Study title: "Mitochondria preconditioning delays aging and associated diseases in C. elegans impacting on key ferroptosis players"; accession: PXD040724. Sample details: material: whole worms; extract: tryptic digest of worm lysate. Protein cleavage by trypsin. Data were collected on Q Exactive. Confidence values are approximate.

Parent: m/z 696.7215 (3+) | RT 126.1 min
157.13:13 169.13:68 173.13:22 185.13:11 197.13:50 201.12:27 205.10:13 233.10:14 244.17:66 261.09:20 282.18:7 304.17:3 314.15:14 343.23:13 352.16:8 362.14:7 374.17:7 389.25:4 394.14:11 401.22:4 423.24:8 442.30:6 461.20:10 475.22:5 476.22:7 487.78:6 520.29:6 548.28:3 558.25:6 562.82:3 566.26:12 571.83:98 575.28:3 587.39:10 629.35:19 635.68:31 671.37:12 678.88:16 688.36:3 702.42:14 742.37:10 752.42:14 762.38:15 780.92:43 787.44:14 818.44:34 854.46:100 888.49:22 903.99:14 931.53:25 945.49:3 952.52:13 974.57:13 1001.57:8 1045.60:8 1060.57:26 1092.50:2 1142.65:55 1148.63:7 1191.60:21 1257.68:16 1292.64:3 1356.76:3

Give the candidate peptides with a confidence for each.
IAPVFGFVDPAGSKDVVITR
Match probability: 99%

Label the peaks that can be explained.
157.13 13 a2
169.13 68 internal-PV-CO
173.13 22 ?
185.13 11 b2
197.13 50 internal-PV
201.12 27 ?
205.10 13 internal-FG
233.10 14 ?
244.17 66 ?
261.09 20 ?
282.18 7 b3
304.17 3 internal-VFG
314.15 14 ?
343.23 13 ?
352.16 8 internal-FGF
362.14 7 ?
374.17 7 ?
389.25 4 y3
394.14 11 ?
401.22 4 internal-PVFG
423.24 8 ?
442.30 6 ?
461.20 10 ?
475.22 5 ?
476.22 7 ?
487.78 6 y9^2
520.29 6 ?
548.28 3 internal-PVFGF
558.25 6 ?
562.82 3 y11-H2O^2
566.26 12 ?
571.83 98 y11^2
575.28 3 ?
587.39 10 y5
629.35 19 ?
635.68 31 ?
671.37 12 ?
678.88 16 y13^2
688.36 3 ?
702.42 14 y6
742.37 10 ?
752.42 14 y14^2
762.38 15 ?
780.92 43 y15^2
787.44 14 ?
818.44 34 ?
854.46 100 y16^2
888.49 22 ?
903.99 14 y17^2
931.53 25 ?
945.49 3 ?
952.52 13 y18^2
974.57 13 y9
1001.57 8 ?
1045.60 8 y10
1060.57 26 ?
1092.50 2 ?
1142.65 55 y11
1148.63 7 ?
1191.60 21 ?
1257.68 16 y12
1292.64 3 ?
1356.76 3 y13

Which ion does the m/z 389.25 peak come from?
At m/z 389.25: y3, corresponding to the last 3 residues (ITR), charge 1+.